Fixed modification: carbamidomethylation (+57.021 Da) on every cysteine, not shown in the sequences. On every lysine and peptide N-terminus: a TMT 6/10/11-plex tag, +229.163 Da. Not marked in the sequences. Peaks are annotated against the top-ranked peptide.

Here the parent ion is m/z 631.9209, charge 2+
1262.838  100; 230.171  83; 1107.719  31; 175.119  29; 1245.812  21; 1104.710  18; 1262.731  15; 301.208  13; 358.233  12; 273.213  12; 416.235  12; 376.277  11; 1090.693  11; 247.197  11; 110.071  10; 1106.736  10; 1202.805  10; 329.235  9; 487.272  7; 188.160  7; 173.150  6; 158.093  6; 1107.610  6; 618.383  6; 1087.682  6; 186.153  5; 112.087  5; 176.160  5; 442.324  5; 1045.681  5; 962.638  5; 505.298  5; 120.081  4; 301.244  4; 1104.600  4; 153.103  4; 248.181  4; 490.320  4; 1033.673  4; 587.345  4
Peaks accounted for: {"y1 +R": 175.119, "y6": 962.638, "b1 +A": 301.208, "b3 +FG": 505.298, "b4 +I": 618.383, "y1-NH3": 158.093, "a1": 273.213, "precursor": 1262.838, "immonium R-NH3": 112.087, "immonium F": 120.081, "intact tag": 230.171}
Peptide candidates:
- AFGILKR (95%)
Mass error: -0.3 ppm | Bond coverage: 4 of 6 | Precursor neutral mass: 1261.827 Da | Residues whose order the peaks leave open: F2-G3, L5-K6

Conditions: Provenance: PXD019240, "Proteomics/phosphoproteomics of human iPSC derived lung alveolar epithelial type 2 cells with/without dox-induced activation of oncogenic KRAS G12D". The sample was sourced from Homo sapiens. Sample details: strain: iPSC line with NKX2-1 GFP and SFTPC tdTomato reporters; material: iPSC-derived alveolar epithelial type 2 cells; genotype: doxycycline-inducible KRAS G12D in AAVS1; extract: whole proteome; tmt mix: doxycycline vs vehicle. Protease used: trypsin. Measured on Q Exactive HF-X. The software merged each recognised isotope cluster into one peak at charge 1.